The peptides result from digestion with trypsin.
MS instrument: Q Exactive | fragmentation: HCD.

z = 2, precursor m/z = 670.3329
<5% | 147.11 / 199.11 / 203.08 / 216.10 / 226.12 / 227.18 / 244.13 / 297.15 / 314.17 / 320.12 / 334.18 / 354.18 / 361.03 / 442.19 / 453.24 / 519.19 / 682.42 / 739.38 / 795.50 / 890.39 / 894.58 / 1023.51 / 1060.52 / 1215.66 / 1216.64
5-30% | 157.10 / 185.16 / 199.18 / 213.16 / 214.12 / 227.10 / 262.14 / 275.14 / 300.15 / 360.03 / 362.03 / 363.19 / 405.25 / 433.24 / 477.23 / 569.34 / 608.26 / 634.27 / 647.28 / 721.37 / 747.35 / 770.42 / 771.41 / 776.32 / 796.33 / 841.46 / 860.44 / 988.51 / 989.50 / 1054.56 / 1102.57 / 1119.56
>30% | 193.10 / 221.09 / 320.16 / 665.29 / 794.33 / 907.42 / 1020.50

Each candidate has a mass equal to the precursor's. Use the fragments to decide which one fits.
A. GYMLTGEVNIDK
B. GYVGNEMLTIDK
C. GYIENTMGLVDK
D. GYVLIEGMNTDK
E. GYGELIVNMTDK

D

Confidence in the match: 0.99
Peaks accounted for:
y1 +K 147.11
y2 +D 262.14
y3 +T 363.19
y4 +N 477.23
y5 +M 608.26
y6 +G 665.29
y7 +E 794.33
y8 +I 907.42
y9 +L 1020.50
y10 +V 1119.56
b2 +GY 221.09
b3 +V 320.16
b4 +L 433.24
y2-H2O 244.13
y6-H2O 647.28
y7-H2O 776.32
y8-NH3 890.39
b2-H2O 203.08
a2 193.10
a4 405.25
int. VL-CO 185.16
int. LI-CO 199.18
int. VL 213.16
int. NT 216.10
int. LI 227.18
int. IEG 300.15